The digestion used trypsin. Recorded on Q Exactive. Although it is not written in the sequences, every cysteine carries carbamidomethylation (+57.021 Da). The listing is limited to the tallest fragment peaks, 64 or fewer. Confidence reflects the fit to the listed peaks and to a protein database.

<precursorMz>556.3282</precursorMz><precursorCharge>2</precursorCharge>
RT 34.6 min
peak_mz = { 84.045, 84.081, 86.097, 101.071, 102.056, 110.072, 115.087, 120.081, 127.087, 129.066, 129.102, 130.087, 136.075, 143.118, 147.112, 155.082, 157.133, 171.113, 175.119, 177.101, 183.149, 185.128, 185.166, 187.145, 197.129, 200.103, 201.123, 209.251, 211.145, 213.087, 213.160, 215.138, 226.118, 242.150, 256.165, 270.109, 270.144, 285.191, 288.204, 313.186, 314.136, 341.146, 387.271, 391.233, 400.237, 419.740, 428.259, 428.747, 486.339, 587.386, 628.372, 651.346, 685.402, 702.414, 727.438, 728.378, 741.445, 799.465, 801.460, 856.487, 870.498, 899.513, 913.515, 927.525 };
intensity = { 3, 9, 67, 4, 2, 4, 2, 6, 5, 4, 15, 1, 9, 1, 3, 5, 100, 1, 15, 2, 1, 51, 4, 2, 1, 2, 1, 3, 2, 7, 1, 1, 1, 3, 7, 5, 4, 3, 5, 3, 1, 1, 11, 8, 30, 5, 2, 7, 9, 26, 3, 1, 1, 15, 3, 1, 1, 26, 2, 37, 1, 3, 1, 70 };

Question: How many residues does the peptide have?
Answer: It contains 11 residues.

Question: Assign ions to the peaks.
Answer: 86.097 imm L/I, 101.071 AG-CO internal, 127.087 GP-CO internal, 129.066 AG internal, 155.082 GP internal, 157.133 a2, 175.119 y1, 185.128 b2, 185.166 VL-CO internal, 201.123 TV internal, 213.087 PD internal, 213.160 VL internal, 226.118 AGP internal, 242.150 IAG internal, 256.165 b3, 270.109 GPD internal, 285.191 y5-H2O++, 288.204 y2, 313.186 b4, 314.136 PDT internal, 341.146 AGPD internal, 387.271 y3, 391.233 y7-H2O++, 400.237 y7++, 419.740 y8-H2O++, 428.747 y8++, 486.339 y4, 587.386 y5, 702.414 y6, 799.465 y7, 856.487 y8, 927.525 y9

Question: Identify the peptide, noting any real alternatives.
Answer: AIAGPDTVVLR, 99%

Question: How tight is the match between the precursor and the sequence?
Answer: Referenced to the computed m/z of 556.3271, the error is +1.9 ppm.

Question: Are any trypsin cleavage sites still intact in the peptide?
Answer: None were missed.